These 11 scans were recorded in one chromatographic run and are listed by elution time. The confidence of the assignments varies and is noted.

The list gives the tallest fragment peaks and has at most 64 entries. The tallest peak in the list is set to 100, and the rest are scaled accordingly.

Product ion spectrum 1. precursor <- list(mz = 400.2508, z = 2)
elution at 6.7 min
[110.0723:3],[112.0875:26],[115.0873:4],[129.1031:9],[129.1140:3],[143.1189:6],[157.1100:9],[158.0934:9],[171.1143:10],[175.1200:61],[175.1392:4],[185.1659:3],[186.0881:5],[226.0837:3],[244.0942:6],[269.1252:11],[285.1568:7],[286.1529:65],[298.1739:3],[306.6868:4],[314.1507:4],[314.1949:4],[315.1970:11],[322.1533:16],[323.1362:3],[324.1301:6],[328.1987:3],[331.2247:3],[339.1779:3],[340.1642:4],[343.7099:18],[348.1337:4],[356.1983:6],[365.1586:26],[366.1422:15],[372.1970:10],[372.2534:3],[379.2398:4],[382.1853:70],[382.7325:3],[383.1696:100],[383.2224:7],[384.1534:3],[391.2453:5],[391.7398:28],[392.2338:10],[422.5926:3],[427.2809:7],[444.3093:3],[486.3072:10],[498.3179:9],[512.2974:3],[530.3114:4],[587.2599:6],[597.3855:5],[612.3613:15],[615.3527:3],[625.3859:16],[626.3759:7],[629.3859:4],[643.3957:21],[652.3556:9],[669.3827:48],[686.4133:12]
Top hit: LGNALRR
Posterior probability: 85%
Precursor error: +5.8 ppm
Peak labels: 112.0875: imm R-NH3, 129.1140: imm R, 143.1189: a2, 157.1100: y1-H2O, 158.0934: y1-NH3, 171.1143: b2, 175.1200: y1, 285.1568: b3, 306.6868: y5-NH3^2+, 314.1949: y2-NH3, 315.1970: y5^2+, 328.1987: a4, 331.2247: y2, 343.7099: y6^2+, 356.1983: b4, 391.2453: precursor-H2O^2+, 391.7398: precursor-NH3^2+, 427.2809: y3-NH3, 444.3093: y3, 498.3179: y4-NH3, 597.3855: a6, 612.3613: y5-NH3, 625.3859: b6, 629.3859: y5, 669.3827: y6-NH3, 686.4133: y6

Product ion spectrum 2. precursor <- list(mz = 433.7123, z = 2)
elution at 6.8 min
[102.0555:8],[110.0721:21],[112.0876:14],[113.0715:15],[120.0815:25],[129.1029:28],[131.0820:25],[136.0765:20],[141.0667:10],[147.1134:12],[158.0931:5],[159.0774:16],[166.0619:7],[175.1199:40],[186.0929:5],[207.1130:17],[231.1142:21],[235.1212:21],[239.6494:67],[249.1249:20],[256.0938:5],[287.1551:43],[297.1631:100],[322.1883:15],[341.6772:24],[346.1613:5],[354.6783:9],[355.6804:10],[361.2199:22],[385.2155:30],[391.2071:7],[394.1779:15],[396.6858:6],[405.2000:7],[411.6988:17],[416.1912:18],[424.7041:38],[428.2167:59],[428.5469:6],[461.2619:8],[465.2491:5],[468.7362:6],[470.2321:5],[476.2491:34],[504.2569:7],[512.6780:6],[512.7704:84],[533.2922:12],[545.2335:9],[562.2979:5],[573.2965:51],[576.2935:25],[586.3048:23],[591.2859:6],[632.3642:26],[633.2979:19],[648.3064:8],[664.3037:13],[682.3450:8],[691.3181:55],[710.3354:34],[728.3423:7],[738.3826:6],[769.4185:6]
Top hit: GTDDRFR
Posterior probability: 80%
Peak labels: 112.0876: imm R-NH3, 120.0815: imm F, 131.0820: a2, 141.0667: b2-H2O, 158.0931: y1-NH3, 159.0774: b2, 175.1199: y1, 256.0938: b3-H2O, 297.1631: y4^2+, 322.1883: y2, 346.1613: y5-NH3^2+, 354.6783: y5^2+, 396.6858: y6-NH3^2+, 405.2000: y6^2+, 424.7041: precursor-H2O^2+, 461.2619: y3-NH3, 545.2335: b5, 576.2935: y4-NH3, 691.3181: y5-NH3

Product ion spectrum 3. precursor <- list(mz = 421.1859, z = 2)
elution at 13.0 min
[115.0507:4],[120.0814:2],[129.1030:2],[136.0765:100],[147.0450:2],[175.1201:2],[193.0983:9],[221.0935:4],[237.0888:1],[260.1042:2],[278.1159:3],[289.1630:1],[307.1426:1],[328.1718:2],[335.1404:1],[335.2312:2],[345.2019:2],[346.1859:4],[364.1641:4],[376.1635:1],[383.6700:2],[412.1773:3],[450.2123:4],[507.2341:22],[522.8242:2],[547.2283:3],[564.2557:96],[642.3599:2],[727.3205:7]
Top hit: no confident match

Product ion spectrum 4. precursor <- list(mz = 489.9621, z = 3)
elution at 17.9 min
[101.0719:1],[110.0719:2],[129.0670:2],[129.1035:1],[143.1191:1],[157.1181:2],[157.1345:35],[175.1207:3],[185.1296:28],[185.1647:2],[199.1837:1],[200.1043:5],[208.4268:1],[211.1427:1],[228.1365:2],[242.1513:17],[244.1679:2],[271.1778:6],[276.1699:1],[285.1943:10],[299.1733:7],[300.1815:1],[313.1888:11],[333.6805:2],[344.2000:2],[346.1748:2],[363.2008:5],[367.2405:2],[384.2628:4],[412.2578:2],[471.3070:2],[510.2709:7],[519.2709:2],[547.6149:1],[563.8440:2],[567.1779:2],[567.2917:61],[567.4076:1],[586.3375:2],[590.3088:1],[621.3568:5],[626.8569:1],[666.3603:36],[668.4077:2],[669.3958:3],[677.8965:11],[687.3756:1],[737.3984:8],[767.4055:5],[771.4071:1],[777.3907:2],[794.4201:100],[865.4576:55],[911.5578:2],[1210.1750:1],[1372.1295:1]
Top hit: ILDRLGITDKAPR
Posterior probability: 90%
Precursor error: +5.1 ppm
Protein: Histidine kinase (C3Y92_09280, A0A4P6HJL6)
Peak labels: 175.1207: y1, 199.1837: a2, 344.2000: y6^2+, 471.3070: y4, 563.8440: y10^2+, 586.3375: y5, 621.3568: y11^2+, 668.4077: b6, 669.3958: y12-NH3^2+, 677.8965: y12^2+, 687.3756: y6
Likely interfering peptide: IAGAVGFSTR [z=2] - 185.1296: b2, 242.1513: b3, 276.1699: y2, 313.1888: b4, 363.2008: y3, 412.2578: b5, 510.2709: y4, 567.2917: y5, 666.3603: y6, 737.3984: y7, 794.4201: y8, 865.4576: y9

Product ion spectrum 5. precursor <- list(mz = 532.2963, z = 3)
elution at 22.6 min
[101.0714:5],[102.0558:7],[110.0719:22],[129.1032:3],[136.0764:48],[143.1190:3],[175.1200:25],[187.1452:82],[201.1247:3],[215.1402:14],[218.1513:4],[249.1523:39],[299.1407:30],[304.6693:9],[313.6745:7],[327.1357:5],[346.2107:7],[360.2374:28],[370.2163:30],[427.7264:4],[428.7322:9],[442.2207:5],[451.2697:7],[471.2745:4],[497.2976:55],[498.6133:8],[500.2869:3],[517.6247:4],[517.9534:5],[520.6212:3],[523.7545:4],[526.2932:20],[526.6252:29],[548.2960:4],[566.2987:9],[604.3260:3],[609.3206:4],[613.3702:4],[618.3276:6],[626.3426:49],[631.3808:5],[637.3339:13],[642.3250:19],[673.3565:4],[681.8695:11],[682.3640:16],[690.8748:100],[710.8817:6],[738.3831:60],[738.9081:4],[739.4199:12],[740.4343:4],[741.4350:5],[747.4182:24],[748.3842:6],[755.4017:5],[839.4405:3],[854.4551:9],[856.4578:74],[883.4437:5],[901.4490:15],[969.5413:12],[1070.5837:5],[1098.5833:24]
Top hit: no peptide assigned

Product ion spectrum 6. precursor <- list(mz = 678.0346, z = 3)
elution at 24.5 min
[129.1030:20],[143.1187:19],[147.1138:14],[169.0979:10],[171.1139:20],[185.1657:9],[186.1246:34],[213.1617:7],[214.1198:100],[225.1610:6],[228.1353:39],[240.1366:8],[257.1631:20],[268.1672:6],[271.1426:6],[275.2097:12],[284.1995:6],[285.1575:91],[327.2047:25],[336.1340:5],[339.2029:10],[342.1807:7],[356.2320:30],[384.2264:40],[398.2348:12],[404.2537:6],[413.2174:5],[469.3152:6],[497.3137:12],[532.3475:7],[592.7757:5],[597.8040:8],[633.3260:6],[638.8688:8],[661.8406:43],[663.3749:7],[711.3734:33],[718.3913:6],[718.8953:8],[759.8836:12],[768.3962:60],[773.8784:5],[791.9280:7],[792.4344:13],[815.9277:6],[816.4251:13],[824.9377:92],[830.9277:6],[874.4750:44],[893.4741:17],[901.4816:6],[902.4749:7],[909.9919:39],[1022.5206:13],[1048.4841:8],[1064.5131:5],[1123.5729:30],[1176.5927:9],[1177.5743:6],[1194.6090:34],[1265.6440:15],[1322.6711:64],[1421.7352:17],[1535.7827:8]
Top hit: no peptide assigned

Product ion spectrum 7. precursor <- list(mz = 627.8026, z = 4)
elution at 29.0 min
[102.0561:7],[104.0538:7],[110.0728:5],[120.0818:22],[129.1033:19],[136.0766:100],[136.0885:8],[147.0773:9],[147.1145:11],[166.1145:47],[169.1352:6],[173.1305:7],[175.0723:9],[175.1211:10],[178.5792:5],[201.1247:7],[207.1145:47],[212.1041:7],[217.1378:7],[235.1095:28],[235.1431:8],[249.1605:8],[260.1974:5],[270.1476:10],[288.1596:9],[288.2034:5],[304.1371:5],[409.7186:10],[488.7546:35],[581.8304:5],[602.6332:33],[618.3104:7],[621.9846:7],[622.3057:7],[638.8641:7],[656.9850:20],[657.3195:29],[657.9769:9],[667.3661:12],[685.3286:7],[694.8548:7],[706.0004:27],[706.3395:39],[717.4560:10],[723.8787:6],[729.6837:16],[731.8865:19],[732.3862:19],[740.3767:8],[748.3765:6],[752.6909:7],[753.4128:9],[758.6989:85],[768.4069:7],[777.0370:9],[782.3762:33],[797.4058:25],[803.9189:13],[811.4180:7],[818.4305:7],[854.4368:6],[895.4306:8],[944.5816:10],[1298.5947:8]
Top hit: YASAFYGPFRDAADSAPAFGDRR
Posterior probability: 90%
Precursor error: +7.8 ppm
Protein: Delta-aminolevulinic acid dehydratase (C3Y92_18180, A0A4P6HUA9)
Peak labels: 120.0818: imm F, 136.0766: imm Y, 166.1145: y2^2+, 175.1211: y1, 207.1145: a2, 235.1095: b2, 409.7186: y7^2+, 488.7546: y9^2+, 602.6332: y17^3+, 656.9850: y18^3+, 657.3195: y18^3+ iso1, 729.6837: y20^3+, 758.6989: y21^3+, 782.3762: y22^3+, 818.4305: y7

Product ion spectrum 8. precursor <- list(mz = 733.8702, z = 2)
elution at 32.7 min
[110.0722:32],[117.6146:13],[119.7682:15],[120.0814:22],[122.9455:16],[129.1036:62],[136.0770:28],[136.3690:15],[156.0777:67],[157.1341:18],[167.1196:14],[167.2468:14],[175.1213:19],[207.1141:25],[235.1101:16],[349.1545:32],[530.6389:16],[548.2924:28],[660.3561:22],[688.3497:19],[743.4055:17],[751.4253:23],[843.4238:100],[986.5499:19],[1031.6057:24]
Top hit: SFNFKPMLFAGAH
Posterior probability: 60%
Peak labels: 110.0722: imm H, 120.0814: imm F, 156.0777: y1, 207.1141: a2, 235.1101: b2, 349.1545: b3, 843.4238: y8

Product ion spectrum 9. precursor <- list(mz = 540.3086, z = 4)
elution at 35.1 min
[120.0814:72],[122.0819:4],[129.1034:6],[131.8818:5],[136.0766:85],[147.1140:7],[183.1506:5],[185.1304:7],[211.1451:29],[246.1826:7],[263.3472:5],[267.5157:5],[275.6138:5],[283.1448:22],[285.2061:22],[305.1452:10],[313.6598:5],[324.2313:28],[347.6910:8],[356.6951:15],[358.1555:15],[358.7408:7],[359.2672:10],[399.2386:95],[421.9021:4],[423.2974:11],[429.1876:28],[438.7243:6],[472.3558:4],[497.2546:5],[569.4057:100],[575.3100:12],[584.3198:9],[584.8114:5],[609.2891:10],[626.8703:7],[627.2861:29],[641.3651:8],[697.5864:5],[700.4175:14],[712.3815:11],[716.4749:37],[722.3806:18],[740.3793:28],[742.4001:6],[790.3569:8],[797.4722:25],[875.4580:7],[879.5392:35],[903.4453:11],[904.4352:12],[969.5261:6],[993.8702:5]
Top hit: not identified
Several fragments fit a peptide of similar m/z: GYHAPTIYFPLIVK [z=3] - 147.1140: y1, 246.1826: y2, 359.2672: y3, 429.1876: b4, 569.4057: y5, 627.2861: b6, 716.4749: y6, 879.5392: y7

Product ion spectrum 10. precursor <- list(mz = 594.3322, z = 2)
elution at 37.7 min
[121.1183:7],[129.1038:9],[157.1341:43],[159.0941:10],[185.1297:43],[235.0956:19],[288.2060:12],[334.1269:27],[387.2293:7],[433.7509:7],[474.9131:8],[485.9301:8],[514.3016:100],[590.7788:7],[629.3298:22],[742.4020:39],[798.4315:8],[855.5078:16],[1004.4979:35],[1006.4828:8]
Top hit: none found

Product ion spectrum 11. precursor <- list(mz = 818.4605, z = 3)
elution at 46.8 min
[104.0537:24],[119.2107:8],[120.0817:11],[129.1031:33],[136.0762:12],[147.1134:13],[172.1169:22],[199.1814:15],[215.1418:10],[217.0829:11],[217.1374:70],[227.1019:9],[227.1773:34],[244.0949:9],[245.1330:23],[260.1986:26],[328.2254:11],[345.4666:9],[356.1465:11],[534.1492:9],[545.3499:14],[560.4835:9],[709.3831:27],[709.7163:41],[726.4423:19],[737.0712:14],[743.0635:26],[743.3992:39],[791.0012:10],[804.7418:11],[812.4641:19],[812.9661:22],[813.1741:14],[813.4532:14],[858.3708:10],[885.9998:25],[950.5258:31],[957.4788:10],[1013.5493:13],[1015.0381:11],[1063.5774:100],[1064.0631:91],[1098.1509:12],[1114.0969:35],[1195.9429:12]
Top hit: LLTPEEFGDIILRAQPDGSLLR
Posterior probability: 90%
Precursor error: +11.0 ppm
Protein: Hydrophobe/amphiphile efflux-1 family RND transporter (C3Y92_13040, A0A4P6HPS4)
Peak labels: 120.0817: imm F, 199.1814: a2, 227.1773: b2, 328.2254: b3, 356.1465: internal-PEE, 545.3499: y5, 709.3831: y19^3+, 709.7163: y19^3+ iso1, 726.4423: y13^2+, 743.0635: y20^3+, 743.3992: y20^3+ iso1, 812.4641: y15^2+, 812.9661: y15^2+ iso1, 885.9998: y16^2+, 950.5258: y17^2+, 1015.0381: y18^2+, 1063.5774: y19^2+, 1114.0969: y20^2+

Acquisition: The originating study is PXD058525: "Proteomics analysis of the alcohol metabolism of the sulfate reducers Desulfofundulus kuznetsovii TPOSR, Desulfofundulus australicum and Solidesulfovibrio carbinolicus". Label-free proteomics of sulfate-reducing bacteria grown on different alcohols as electron donors, with lactate as a non-alcohol control, to identify the alcohol dehydrogenases and aldehyde oxidoreductases used. Desulfofundulus kuznetsovii TPOSR was grown on methanol, ethanol, propanediols, butanol, pentanol and heptanol, with and without cobalt and vitamin B12. Desulfofundulus australicum and Solidesulfovibrio carbinolicus were grown on methanol, ethanol and lactate, in biological triplicates. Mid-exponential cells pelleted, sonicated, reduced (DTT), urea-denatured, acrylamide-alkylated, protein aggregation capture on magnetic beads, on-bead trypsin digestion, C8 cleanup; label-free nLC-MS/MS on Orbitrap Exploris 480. Digestion of the proteins employed trypsin. Spectra were recorded on Orbitrap Exploris 480 using HCD fragmentation.